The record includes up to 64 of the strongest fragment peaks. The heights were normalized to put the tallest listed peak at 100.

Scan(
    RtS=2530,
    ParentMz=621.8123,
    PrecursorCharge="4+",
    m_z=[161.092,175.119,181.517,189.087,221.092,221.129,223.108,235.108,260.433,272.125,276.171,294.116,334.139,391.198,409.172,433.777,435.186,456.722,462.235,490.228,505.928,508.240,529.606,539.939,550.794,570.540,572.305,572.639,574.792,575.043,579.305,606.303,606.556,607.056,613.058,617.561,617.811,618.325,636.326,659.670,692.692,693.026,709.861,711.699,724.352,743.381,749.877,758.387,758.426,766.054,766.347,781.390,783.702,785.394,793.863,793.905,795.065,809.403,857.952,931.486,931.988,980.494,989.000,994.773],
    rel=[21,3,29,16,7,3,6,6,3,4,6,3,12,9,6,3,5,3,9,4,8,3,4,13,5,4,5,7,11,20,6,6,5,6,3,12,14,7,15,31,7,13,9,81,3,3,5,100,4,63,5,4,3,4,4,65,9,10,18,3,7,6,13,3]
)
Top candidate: TSYGVDFKAPFNGTEQLRSPNR (0.99)
Modifications: none; Molecular formula: C109H166N32O35; Mass error: +0.3 ppm
Peak assignments:
161.092 → a2
175.119 → y1
189.087 → b2
221.092 → int(YG)
272.125 → int(GVD)
276.171 → int(FK)
334.139 → b3-H2O
391.198 → int(DFK)
409.172 → b4
435.186 → int(YGVD)
462.235 → int(DFKA)
490.228 → b5-H2O
505.928 → y13 3+
508.240 → b5
529.606 → y14 3+
550.794 → y9 2+
572.305 → y15 3+
572.639 → y15 3+ 13C
574.792 → y20 4+
575.043 → y20 4+ 13C
579.305 → y10 2+
617.561 → p-NH3 4+
617.811 → p-NH3 4+ 13C
636.326 → y11 2+
659.670 → y17 3+
692.692 → y18 3+
693.026 → y18 3+ 13C
709.861 → y12 2+
711.699 → y19 3+
749.877 → y13-NH3 2+
758.387 → y13 2+
766.054 → y20 3+
785.394 → y14-NH3 2+
793.905 → y14 2+
795.065 → y21 3+
857.952 → y15 2+
931.486 → y16 2+
931.988 → y16 2+ 13C
980.494 → y17-NH3 2+
989.000 → y17 2+

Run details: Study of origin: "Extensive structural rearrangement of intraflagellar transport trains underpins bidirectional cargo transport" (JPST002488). The sample was prepared from Chlamydomonas reinhardtii. Sample conditions: strain: CC-4422 (dhc1b-3, mt+); genotype: dhc1b-3 temperature-sensitive dynein-2 heavy chain mutant; material: cilia; treatment: 34 °C for 10 hours, in situ DSSO cross-linking; medium: Tris-acetate-phosphate (TAP); extract: DSSO cross-linked peptides, size exclusion chromatography fraction; fraction: SEC C4. Proteolysis: trypsin. Source instrument: Orbitrap Eclipse.